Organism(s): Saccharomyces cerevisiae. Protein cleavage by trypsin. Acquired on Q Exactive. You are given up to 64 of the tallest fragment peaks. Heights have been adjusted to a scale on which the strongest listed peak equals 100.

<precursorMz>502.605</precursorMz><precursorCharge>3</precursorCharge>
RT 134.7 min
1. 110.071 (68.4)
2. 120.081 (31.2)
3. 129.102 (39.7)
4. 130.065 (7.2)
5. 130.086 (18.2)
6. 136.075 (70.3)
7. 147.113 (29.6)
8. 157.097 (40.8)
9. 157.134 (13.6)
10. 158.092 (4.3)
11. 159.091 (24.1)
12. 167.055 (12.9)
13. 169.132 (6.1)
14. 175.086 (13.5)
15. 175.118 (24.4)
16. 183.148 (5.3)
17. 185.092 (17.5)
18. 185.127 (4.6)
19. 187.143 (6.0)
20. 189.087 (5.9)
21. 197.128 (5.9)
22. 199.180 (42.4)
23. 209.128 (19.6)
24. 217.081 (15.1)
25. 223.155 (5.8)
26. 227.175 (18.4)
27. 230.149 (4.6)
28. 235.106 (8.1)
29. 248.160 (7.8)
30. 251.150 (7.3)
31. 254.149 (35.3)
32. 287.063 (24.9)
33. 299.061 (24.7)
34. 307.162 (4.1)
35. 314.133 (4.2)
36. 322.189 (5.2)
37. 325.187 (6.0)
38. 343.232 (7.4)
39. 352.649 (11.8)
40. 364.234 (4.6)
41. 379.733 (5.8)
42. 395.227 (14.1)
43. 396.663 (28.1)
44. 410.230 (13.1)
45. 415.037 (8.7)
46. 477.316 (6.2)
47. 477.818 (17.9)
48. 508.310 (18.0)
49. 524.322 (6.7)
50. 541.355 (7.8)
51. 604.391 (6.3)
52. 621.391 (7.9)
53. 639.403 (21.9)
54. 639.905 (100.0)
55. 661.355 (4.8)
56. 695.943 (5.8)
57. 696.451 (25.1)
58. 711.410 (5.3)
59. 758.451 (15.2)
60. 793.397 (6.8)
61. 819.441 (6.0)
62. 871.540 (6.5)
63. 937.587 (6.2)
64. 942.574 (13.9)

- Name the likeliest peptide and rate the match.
  * SPSEYALHILFTK - 99%

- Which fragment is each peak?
  110.071: H immonium
120.081: F immonium
129.102: y1-H2O
130.086: y1-NH3
136.075: Y immonium
147.113: y1
157.097: a2
185.092: b2
230.149: y2-H2O
248.160: y2
314.133: internal PSE
322.189: internal ALH
364.234: internal LHI
379.733: y6++
395.227: y3
477.316: internal LHIL
508.310: y4
621.391: y5
661.355: y11++
758.451: y6
871.540: y7
942.574: y8

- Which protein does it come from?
  Cell morphogenesis protein PAG1 (TAO3, P40468), residues 160 to 172.

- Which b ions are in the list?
  b2.

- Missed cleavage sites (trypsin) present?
  Zero missed sites.